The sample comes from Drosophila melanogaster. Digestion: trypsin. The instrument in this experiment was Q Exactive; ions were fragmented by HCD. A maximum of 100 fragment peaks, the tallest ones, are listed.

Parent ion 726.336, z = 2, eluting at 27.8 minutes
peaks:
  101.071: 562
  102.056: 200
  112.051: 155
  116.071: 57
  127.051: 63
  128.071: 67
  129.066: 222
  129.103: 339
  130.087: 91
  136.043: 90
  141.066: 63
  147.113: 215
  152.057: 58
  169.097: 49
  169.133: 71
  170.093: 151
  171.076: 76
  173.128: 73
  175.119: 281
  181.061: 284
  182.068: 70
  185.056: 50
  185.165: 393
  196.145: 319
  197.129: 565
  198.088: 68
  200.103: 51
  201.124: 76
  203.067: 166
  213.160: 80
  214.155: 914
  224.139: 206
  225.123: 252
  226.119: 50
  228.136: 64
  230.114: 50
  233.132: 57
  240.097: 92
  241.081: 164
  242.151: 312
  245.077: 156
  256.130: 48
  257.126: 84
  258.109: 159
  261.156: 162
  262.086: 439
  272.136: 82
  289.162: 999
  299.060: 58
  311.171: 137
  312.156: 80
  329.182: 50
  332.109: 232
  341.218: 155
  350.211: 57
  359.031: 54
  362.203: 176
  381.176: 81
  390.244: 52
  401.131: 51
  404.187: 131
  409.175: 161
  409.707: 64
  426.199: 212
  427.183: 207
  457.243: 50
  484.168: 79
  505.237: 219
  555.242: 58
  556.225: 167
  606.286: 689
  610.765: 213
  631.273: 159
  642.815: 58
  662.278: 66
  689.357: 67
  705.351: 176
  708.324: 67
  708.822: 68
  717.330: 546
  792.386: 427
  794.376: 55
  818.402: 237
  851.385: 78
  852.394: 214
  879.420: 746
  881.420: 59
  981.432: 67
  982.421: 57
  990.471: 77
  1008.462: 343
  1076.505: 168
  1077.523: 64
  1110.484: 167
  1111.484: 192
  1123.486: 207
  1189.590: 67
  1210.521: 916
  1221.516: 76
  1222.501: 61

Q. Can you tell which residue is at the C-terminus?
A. R, that is, arginine.

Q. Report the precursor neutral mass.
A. Mass (neutral) 1450.657 Da, computed as (m/z − 1.00728) × 2.

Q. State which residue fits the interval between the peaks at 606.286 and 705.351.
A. The match is valine (V): gap 99.065, residue mass 99.068.

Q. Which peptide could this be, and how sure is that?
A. QLSDESSVTTDNR 99%

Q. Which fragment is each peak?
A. {"289.162": "y2+", "1210.521": "y11+", "214.155": "a2+", "879.420": "y8+", "606.286": "y5+", "101.071": "a1+", "717.330": "precursor-H2O++", "792.386": "y7+", "1008.462": "y9+", "242.151": "b2+", "175.119": "y1+", "225.123": "b2-NH3+", "332.109": "int SDE", "505.237": "y4+", "426.199": "b4-H2O+", "1123.486": "y10+", "427.183": "b4-NH3+", "224.139": "b2-H2O+", "102.056": "imm. E", "705.351": "y6+", "556.225": "b5-NH3+", "203.067": "int SD", "245.077": "int DE", "311.171": "b3-H2O+", "404.187": "y3+", "272.136": "y2-NH3+", "312.156": "b3-NH3+", "201.124": "int LS", "173.128": "int LS-CO", "555.242": "b5-H2O+", "185.056": "int SD-H2O", "329.182": "b3+"}